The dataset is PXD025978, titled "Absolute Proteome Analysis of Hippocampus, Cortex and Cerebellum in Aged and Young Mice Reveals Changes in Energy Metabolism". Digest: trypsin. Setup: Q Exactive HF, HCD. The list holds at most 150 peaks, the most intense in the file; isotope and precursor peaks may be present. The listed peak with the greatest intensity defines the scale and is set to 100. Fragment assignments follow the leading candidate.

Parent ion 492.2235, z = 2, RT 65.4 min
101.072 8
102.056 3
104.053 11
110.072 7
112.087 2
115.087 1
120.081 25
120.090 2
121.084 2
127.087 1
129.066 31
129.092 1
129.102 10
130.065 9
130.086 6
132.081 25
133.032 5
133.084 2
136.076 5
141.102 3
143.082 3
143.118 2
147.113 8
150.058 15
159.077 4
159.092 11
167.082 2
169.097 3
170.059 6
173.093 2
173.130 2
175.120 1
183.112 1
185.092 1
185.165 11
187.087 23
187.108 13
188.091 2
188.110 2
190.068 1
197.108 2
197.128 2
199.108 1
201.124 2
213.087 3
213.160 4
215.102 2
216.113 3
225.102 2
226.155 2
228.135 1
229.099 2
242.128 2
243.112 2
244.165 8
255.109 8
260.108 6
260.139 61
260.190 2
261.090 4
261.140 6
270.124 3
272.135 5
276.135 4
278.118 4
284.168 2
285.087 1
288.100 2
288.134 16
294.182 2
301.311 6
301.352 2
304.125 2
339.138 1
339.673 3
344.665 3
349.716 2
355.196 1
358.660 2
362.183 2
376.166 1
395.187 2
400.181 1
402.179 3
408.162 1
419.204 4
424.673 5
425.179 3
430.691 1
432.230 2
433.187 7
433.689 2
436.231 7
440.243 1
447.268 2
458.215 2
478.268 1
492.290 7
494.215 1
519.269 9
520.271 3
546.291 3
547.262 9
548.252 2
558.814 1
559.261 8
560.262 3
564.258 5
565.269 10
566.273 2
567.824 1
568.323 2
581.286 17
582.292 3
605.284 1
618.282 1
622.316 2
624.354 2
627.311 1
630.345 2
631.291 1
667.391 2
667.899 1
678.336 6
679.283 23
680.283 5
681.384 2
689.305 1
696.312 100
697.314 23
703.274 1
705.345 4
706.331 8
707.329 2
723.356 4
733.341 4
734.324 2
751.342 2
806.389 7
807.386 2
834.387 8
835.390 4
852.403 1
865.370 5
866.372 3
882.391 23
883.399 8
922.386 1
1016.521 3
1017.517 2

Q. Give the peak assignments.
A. y1 = 150.058 | y2 = 278.118 | y4 = 581.286 | y5 = 696.312 | y6 = 882.391 | b2 = 288.134 | b4 = 559.261 | b5 = 706.331 | b6 = 834.387 | y2-18 = 260.108 | y2-17 = 261.090 | y3-17 = 408.162 | y4-17 = 564.258 | y5-17 = 679.283 | y6-17 = 865.370 | y6-17^2 = 433.187 | b2-18 = 270.124 | b5-17 = 689.305 | b5-18^2 = 344.665 | a2 = 260.139 | a5 = 678.336 | a6 = 806.389 | DR internal = 272.135 | FQ internal = 276.135 | DRF internal = 419.204 | WDR internal = 458.215 | DRFQ internal = 547.262 | WDRF internal = 605.284 | imm(Q) = 101.072 | imm(M) = 104.053 | imm(R-17) = 112.087 | imm(F) = 120.081 | imm(W) = 159.092 | imm(F)+i = 121.084 | a2+i = 261.140 | y6-17^2+i = 433.689 | b4+i = 560.262 | y4+i = 582.292 | y5-17+i = 680.283 | y5+i = 697.314 | b5+i = 707.329 | a6+i = 807.386 | b6+i = 835.390 | y6-17+i = 866.372 | y6+i = 883.399

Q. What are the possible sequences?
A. TWDRFQM (confidence 99%)